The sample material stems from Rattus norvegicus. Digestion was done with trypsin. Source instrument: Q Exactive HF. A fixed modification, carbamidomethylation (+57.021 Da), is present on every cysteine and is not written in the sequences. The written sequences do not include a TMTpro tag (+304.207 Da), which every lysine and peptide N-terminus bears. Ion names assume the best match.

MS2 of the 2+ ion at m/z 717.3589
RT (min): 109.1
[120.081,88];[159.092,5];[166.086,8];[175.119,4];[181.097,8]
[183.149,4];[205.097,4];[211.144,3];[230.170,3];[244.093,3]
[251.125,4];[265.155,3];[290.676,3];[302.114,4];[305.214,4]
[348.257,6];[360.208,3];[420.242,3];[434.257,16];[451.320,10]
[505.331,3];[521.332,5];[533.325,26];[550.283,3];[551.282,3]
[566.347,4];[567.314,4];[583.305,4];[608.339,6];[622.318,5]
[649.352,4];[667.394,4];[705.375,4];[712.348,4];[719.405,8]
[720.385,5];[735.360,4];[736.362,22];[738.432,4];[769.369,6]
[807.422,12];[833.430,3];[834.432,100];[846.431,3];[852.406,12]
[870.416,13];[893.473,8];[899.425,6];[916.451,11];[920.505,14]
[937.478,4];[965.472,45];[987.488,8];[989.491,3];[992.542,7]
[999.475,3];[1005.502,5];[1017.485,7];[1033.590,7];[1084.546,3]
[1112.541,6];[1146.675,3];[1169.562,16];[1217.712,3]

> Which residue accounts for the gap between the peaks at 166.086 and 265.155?
gap=99.069; residue=valine (V); residue mass=99.068

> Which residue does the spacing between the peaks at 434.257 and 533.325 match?
A residue mass of 99.068, that of valine (V), matches the observed gap of 99.068.

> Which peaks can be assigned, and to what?
y(1) 166.086 | y(2) 265.155 | b(1) 434.257 | b(2) 533.325 | b(3) 719.405 | b(4) 834.432 | b(5) 965.472 | b(6) 1112.541 | b(7) 1169.562 | a(2) 505.331 | a(5) 937.478 | a(6) 1084.546 | int FG 205.097 | int WD 302.114 | immonium F 120.081 | immonium W 159.092 | tag ion 305.214

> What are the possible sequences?
EVWDMFGVF, probability 99%

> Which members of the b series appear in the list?
b1, b2, b3, b4, b5, b6 and b7.

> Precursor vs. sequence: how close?
Calculation gives m/z 717.3584, hence an error of +0.8 ppm.